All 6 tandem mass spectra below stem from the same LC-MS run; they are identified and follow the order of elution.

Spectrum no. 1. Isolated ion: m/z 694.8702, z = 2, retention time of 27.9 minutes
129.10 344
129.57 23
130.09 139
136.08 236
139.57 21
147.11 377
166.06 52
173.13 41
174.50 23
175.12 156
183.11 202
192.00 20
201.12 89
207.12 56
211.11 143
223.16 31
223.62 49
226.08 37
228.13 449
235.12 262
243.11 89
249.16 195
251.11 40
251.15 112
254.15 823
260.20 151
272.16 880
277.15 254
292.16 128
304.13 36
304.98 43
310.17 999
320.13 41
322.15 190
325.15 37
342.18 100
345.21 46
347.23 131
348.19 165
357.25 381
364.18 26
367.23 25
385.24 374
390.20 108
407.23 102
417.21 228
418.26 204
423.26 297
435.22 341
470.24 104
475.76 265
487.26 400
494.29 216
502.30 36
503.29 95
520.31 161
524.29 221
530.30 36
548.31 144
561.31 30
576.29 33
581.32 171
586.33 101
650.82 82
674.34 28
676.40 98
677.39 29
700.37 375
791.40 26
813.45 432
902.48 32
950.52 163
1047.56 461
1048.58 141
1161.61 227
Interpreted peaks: y1 at 175.12, y3 at 390.20, y4 at 487.26, y5 at 586.33, y6 at 700.37, y7 at 813.45, y7++ at 407.23, y8 at 950.52, y8++ at 475.76, y9 at 1047.56, y9++ at 524.29, y10 at 1161.61, b2 at 228.13, b3 at 342.18, b5 at 576.29, b8 at 902.48, y4-NH3 at 470.24, b2-NH3 at 211.11, b3-NH3 at 325.15, internal-PHLNV at 561.31
Putative peptide: VQNPHLNVPSQR 0.99
Calculated mass: 1387.7320 Da; Mass error: -4.5 ppm; Cleavages seen: 9 of 11; Measured neutral mass: 1387.726 Da; Stretches of unproven order: V1-Q2, S10-Q11

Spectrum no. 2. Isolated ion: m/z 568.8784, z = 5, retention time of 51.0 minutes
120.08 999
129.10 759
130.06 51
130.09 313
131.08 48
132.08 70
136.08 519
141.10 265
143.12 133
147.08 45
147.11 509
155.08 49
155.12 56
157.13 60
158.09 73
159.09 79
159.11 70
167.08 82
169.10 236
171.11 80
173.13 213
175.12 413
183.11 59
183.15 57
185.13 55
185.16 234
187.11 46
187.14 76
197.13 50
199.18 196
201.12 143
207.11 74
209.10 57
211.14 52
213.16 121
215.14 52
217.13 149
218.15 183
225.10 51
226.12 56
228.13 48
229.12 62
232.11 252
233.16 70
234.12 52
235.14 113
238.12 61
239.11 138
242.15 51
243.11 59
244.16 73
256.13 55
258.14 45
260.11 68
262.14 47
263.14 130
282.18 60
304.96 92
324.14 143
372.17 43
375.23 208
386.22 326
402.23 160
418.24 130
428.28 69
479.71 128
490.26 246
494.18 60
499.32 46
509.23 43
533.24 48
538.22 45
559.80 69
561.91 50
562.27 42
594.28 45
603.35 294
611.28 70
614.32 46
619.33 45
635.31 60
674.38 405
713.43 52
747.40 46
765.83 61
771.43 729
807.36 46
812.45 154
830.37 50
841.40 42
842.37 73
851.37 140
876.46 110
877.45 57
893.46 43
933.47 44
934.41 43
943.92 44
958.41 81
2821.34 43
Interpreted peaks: y1 at 175.12, y3 at 375.23, y4 at 490.26, y5 at 603.35, y6 at 674.38, y7 at 771.43, y7++ at 386.22, y17++ at 893.46, b2 at 209.10, b3 at 372.17, b4 at 509.23, b7 at 830.37, b8 at 958.41, b8++ at 479.71, b15++ at 851.37, y1-NH3 at 158.09, y18-NH3++ at 933.47, b15-H2O++ at 842.37, b17-H2O++ at 934.41, internal-APS-H2O at 238.12, internal-APS at 256.13, internal-ALP at 282.18, imm Y at 136.08
Putative peptide: HAYHTYGQPYSHSTAPSALPALDSIR 0.99
Calculated mass: 2839.3678 Da; Mass error: -4.3 ppm; Cleavages seen: 13 of 25; Measured neutral mass: 2839.356 Da; Stretches of unproven order: H1-A2, T5-G7, Y10-A15, P16-L19, S24-I25

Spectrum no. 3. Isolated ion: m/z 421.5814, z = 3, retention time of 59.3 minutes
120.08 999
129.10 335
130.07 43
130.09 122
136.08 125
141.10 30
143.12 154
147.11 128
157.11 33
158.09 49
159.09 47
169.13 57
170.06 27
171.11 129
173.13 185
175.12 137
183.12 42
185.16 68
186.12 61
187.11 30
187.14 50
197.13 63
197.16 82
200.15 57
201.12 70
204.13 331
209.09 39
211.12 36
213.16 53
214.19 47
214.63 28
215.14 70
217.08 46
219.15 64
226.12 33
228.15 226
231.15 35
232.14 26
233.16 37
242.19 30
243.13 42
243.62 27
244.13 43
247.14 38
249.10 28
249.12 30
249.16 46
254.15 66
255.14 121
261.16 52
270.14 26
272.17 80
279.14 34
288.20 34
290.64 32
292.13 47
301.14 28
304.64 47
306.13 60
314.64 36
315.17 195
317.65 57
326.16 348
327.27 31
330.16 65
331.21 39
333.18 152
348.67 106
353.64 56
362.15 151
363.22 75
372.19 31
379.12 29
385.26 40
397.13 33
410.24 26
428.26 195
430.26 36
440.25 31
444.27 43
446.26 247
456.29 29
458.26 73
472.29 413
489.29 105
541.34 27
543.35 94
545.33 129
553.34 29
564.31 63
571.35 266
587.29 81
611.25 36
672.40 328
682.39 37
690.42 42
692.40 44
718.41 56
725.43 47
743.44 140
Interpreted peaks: y1 at 147.11, y2 at 204.13, y3 at 333.18, y4 at 446.26, y5 at 545.33, y6 at 692.40, b2 at 242.19, b4 at 458.26, b6 at 718.41, y1-H2O at 129.10, y1-NH3 at 130.09, y2-H2O at 186.12, y2-NH3 at 187.11, y3-H2O at 315.17, b4-H2O at 440.25, b5-H2O at 553.34, a2 at 214.19, a4 at 430.26, a6 at 690.42, internal-ISE at 330.16, imm F at 120.08
Putative peptide: KISELFVLEGK 0.99
Calculated mass: 1261.7282 Da; Mass error: -4.6 ppm; Cleavages seen: 8 of 10; Measured neutral mass: 1261.722 Da; Stretches of unproven order: K1-I2, S3-E4

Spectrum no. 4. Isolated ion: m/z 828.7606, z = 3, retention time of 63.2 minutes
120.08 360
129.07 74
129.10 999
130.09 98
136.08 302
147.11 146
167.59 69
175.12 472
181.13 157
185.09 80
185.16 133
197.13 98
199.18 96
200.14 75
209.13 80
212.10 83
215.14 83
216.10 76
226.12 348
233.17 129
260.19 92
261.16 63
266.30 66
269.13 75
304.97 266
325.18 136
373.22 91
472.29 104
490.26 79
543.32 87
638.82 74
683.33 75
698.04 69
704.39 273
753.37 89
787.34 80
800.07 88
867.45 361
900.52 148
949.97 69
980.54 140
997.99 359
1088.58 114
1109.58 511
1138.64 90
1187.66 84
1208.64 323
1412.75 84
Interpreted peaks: y1 at 175.12, y4 at 490.26, y6 at 704.39, y7 at 867.45, y8 at 980.54, y9 at 1109.58, y10 at 1208.64, y18++ at 997.99, b12++ at 638.82, b4-H2O at 472.29, internal-LT-H2O at 197.13, internal-LT at 215.14, internal-FL-CO at 233.17, internal-FL at 261.16, imm F at 120.08, imm Y at 136.08
Putative peptide: KFLTPGYSTSGHVELYTISVER 0.90
Calculated mass: 2483.2696 Da; Mass error: -3.9 ppm; Cleavages seen: 8 of 21; Measured neutral mass: 2483.260 Da; Stretches of unproven order: K1-T4, P5-H12, T17-I18, S19-E21

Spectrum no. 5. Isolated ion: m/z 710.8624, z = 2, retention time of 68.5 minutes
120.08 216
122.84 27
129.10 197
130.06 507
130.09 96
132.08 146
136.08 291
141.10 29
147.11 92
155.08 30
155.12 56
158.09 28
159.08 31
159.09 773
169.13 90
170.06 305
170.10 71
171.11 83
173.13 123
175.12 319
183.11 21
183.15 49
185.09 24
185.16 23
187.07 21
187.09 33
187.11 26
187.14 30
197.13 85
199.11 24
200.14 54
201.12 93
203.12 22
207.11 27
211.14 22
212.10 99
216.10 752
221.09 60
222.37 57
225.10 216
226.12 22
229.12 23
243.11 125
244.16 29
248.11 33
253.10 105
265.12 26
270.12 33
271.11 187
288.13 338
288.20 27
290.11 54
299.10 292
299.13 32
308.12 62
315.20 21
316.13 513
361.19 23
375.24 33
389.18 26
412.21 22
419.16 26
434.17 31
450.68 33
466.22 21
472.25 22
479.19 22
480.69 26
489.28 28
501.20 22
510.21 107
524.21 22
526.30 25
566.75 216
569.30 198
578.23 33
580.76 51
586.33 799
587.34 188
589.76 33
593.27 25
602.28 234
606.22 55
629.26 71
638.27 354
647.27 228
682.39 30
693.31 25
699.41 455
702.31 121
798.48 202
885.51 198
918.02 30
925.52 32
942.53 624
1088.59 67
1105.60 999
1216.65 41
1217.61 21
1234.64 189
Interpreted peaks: y1 at 175.12, y2 at 288.20, y3 at 375.24, y4 at 489.28, y5 at 586.33, y6 at 699.41, y7 at 798.48, y8 at 885.51, y9 at 942.53, y10 at 1105.60, y11 at 1234.64, b2 at 316.13, b3 at 479.19, y1-NH3 at 158.09, y4-NH3 at 472.25, y5-NH3 at 569.30, y6-NH3 at 682.39, y11-NH3 at 1217.61, a2 at 288.13, internal-SL-CO at 173.13, internal-SL-H2O at 183.11, internal-LP-CO at 183.15, internal-SV at 187.11, internal-SL at 201.12, internal-LP at 211.14, internal-PN at 212.10, internal-YG at 221.09, internal-YGS-H2O at 290.11, internal-PNS at 299.13, internal-YGS at 308.12, internal-LPNS at 412.21, imm Y at 136.08, imm W at 159.09
Putative peptide: WEYGSVLPNSLR 0.99
Calculated mass: 1419.7147 Da; Mass error: -3.1 ppm; Cleavages seen: 11 of 11; Measured neutral mass: 1419.710 Da; Stretches of unproven order: none

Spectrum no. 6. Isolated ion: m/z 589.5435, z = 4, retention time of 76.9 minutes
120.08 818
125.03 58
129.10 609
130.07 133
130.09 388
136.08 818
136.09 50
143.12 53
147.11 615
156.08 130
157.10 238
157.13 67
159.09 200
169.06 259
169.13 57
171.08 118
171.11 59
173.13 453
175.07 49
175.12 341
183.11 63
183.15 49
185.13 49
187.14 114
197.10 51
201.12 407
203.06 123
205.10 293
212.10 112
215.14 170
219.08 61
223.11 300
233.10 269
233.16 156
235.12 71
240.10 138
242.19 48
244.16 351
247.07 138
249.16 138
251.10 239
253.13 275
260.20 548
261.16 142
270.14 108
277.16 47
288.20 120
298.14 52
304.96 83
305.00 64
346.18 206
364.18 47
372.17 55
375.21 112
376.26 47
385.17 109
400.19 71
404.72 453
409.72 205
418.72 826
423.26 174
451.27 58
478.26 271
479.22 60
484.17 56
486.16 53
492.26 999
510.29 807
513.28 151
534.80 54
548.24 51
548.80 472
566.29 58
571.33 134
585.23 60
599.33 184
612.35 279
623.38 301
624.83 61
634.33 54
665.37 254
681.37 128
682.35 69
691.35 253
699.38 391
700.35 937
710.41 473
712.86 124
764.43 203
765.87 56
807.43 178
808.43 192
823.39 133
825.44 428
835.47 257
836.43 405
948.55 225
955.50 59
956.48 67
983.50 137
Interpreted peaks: y1 at 147.11, y2 at 260.20, y3 at 423.26, y4 at 510.29, y5 at 623.38, y6 at 710.41, y7 at 825.44, y8 at 956.48, b4 at 400.19, b5 at 513.28, b6 at 612.35, b7 at 699.38, b8 at 836.43, b8++ at 418.72, b9 at 983.50, b9++ at 492.26, b10++ at 548.80, b11++ at 599.33, b13++ at 700.35, b14++ at 765.87, b15++ at 823.39, y1-H2O at 129.10, y1-NH3 at 130.09, y2-H2O at 242.19, b2-NH3 at 197.10, b7-H2O at 681.37, b7-NH3 at 682.35, b8-H2O++ at 409.72, b13-H2O++ at 691.35, internal-SL-CO at 173.13, internal-SD-CO at 175.07, internal-SL-H2O at 183.11, internal-LT-CO at 187.14, internal-SL at 201.12, internal-SD at 203.06, internal-LT at 215.14, internal-DM-CO at 219.08, internal-SY-CO at 223.11, internal-FL-CO at 233.16, internal-DM at 247.07, internal-YL-CO at 249.16, internal-SY at 251.10, internal-FL at 261.16, internal-YL at 277.16, internal-SHF at 372.17, imm F at 120.08, imm Y at 136.08
Putative peptide: GRGELVSHFLTSDMDSLSYLK 0.99
Calculated mass: 2354.1576 Da; Mass error: -5.4 ppm; Cleavages seen: 16 of 20; Measured neutral mass: 2354.145 Da; Stretches of unproven order: G1-E4, S12-D13

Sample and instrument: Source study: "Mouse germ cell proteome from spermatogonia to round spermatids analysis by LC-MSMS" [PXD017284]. Organism(s): Mus musculus. Conditions of this sample: material: male germ cells; fraction: fraction 4. Cleaved with trypsin. Fragmentation: HCD; instrument: Q Exactive HF.